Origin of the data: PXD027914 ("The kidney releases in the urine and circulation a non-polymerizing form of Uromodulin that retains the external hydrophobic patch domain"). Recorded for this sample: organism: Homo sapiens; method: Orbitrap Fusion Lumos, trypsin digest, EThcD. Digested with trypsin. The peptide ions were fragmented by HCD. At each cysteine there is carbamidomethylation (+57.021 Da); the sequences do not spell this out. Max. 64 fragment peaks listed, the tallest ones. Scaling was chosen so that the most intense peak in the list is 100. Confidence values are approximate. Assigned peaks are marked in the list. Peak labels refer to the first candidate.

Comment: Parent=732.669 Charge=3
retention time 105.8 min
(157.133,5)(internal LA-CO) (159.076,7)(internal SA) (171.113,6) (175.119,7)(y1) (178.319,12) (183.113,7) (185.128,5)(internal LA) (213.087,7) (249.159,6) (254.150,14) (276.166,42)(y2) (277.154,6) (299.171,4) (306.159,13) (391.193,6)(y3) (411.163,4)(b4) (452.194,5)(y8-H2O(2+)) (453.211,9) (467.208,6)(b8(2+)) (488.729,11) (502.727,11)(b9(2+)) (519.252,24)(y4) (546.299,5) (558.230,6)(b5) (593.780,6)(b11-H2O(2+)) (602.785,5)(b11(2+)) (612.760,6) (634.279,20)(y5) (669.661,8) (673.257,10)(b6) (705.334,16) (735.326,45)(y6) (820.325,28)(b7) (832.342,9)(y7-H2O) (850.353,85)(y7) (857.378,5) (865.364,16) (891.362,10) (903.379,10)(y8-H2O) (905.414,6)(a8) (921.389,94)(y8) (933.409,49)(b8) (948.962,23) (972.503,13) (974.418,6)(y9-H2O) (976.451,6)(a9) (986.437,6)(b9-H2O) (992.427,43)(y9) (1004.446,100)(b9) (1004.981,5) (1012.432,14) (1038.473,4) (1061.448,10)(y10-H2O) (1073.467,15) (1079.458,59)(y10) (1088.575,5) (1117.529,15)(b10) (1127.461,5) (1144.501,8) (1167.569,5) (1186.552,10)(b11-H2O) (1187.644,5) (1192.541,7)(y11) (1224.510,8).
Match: GDTHFDFLALSAADTDQDTR
P(correct): 0.99
Mods: none; Molecular formula: C93H138N26O36; Intensity explained: 74%